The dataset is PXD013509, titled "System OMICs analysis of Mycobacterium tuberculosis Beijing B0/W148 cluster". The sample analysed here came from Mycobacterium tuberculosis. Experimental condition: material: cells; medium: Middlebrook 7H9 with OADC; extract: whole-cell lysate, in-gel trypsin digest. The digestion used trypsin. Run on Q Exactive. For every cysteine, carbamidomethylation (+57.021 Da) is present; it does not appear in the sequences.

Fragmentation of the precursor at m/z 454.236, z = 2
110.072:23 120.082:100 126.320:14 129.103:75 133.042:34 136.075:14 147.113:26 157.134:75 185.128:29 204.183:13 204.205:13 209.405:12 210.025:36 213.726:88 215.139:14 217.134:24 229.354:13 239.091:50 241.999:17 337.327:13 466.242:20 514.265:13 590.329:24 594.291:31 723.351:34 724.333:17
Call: ALEQSFGR (90%)
Calculated mass: 906.4559 Da
Explained intensity: 35%
Backbone bonds with an ion: 3 of 7
Source protein: Mce family lipoprotein LprK (lprK, A0A2I7W2S2)
Measured neutral mass: 906.457 Da
Interpreted peaks: immonium F at 120.082; a2 at 157.134; b2 at 185.128; y4 at 466.242; y5 at 594.291; y6 at 723.351